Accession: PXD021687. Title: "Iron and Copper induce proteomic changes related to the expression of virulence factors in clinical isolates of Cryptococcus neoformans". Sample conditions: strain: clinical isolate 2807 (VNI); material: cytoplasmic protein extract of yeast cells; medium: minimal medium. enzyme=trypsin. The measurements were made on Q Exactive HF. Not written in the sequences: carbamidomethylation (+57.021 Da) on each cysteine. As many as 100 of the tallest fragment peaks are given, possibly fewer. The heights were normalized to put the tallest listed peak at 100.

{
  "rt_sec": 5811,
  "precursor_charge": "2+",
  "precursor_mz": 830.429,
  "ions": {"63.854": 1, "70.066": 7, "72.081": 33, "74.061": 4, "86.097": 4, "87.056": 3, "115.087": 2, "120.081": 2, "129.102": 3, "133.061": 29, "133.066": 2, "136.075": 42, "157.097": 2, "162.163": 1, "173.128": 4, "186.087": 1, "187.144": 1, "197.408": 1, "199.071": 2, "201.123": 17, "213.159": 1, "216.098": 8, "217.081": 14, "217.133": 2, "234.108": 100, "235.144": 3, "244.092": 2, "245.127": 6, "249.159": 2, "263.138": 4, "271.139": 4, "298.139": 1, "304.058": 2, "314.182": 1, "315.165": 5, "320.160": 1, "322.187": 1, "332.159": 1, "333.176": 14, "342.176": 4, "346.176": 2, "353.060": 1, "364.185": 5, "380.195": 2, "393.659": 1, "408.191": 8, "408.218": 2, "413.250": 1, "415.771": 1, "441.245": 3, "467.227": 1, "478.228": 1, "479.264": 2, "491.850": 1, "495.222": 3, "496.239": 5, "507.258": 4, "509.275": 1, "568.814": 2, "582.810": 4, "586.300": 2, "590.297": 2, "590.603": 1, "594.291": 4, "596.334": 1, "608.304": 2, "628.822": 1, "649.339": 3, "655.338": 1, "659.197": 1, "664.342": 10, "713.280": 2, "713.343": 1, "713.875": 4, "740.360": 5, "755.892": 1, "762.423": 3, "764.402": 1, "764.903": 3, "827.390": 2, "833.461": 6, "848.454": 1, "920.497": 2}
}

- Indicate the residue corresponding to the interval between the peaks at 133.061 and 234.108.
  The gap amounts to 101.047; the matching residue is threonine (T) at residue mass 101.048.

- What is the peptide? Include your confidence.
  GVNAVAHLASPFYVTN
Certainty: high, 99%

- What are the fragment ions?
  234.108 y2; 136.075 immonium Y; 72.081 immonium V; 133.061 y1; 201.123 int. VT; 217.081 y2-NH3; 333.176 y3; 664.342 b13++; 216.098 y2-H2O; 408.191 int. PFY; 70.066 immonium P; 833.461 b9; 245.127 int. PF; 315.165 y3-H2O; 740.360 y6; 496.239 y4; 364.185 int. YVT; 86.097 immonium L/I; 507.258 int. PFYV; 263.138 int. YV; 74.061 immonium T; 342.176 b4; 271.139 b3; 582.810 b12++; 173.128 int. VT-CO; 713.875 b14++; 129.102 a2; 762.423 b8; 235.144 int. YV-CO; 87.056 immonium N; 441.245 b5; 495.222 int. SPFY; 649.339 b7; 217.133 int. PF-CO; 157.097 b2; 608.304 int. PFYVT; 346.176 int. YVT-H2O; 120.081 immonium F; 920.497 b10; 827.390 y7; 764.402 b15++; 322.187 int. AHL; 186.087 int. NA; 509.275 b11++; 755.892 b15-NH3++; 478.228 y4-H2O; 332.159 int. SPF; 314.182 a4; 655.338 b13-H2O++; 413.250 a5

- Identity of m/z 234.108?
  Identity of m/z 234.108: y2 - the last 2 residues (TN), charge 1+.

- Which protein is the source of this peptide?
  D-lactaldehyde dehydrogenase (CNAG_02182, J9VN11), residues 77 to 92.

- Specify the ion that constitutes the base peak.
  The peak at m/z 234.108 is assigned to y2, which represents the last 2 residues (TN), charge 1+.